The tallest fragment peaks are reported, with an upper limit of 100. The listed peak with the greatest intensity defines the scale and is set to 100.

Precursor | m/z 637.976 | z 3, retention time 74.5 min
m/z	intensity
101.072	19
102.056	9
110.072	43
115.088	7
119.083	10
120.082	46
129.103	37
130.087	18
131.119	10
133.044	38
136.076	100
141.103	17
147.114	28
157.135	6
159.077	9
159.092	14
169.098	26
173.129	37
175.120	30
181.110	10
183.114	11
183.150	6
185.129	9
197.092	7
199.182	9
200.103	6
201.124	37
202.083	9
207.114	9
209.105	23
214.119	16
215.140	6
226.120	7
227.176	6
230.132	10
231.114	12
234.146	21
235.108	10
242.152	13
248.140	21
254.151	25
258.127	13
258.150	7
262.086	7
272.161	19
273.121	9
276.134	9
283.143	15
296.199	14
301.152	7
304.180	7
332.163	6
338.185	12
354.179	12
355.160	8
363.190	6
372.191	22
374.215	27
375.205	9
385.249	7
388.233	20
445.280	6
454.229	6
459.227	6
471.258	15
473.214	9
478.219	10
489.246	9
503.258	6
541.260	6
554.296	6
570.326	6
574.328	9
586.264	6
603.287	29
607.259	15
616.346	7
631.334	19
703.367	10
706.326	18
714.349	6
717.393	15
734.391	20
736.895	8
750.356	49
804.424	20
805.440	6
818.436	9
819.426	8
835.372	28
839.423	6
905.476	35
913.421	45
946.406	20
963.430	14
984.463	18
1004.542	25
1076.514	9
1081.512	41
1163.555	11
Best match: VNSAVVTC[Carbamidomethyl]PAYFNDAQR, probability 0.99
Elemental formula: C82H126N24O27S; Monoisotopic mass: 1910.8945 Da; Matched intensity: 37%; Backbone bonds with an ion: 13 of 16; Taxon: Candida albicans; Observed mass: 1910.906 Da
Assignments: 101.072: imm. Q, 120.082: imm. F, 133.044: imm. C(cam), 136.076: imm. Y, 175.120: y1, 197.092: b2-NH3, 214.119: b2, 273.121: NSA internal, 283.143: b3-H2O, 301.152: b3, 332.163: PAY internal, 354.179: b4-H2O, 355.160: b4-NH3, 372.191: b4, 374.215: y3, 454.229: b5-NH3, 471.258: b5, 489.246: y4, 541.260: y9 2+, 570.326: b6, 586.264: y5-NH3, 603.287: y5, 750.356: y6, 913.421: y7, 984.463: y8, 1081.512: y9
Looks chimeric with: LSLQEVEDESK (2+, m/z 638.82): 147.114: y1, 201.124: b2, 234.146: y2, 363.190: y3, 478.219: y4, 607.259: y5, 706.326: y6, 835.372: y7, 963.430: y8, 1076.514: y9, 1163.555: y10

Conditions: Source species: Candida albicans. Conditions of this sample: material: isolated mitochondria; extract: FASP trypsin digest. Peptides were produced with trypsin as the protease. Fragmentation: HCD; instrument: LTQ Orbitrap Elite.